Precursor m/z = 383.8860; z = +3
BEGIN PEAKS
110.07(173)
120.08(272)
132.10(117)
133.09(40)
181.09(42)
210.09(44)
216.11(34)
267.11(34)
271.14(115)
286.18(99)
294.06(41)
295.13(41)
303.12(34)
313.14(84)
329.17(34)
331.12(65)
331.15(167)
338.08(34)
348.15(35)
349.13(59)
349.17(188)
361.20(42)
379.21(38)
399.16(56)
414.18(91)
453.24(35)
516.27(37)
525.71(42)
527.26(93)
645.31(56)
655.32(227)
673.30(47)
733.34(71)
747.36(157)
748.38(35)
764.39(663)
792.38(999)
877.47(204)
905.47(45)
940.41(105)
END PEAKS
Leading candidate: FEHIQHIII (confidence 0.99)
Modified residues: none; Precursor mass error: +1.7 ppm; Intensity explained: 63%; Protein match: Schlafen family member 5 (SLFN5, Q08AF3); Species: Homo sapiens; Observed mass: 1148.636 Da; Residues whose order the peaks leave open: F1-H3
Marked peaks:
792.38 → b6
764.39 → a6
120.08 → Imm-F
655.32 → b5
877.47 → a7
110.07 → Imm-H
132.10 → y1
527.26 → b4
414.18 → b3
905.47 → b7
379.21 → int. HIQ
516.27 → int. HIQH
453.24 → b7 2+
267.11 → int. EH

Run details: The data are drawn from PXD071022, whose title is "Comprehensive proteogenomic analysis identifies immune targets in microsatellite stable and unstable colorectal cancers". This sample is of Homo sapiens origin. Sample conditions: material: primary tumor tissue (large intestine); clinical group: mucinous adenocarcinoma; extract: HLA class I peptides (W6/32 immunoprecipitation). Undigested sample; no protease applied. What were the spectra measured on? Orbitrap Ascend.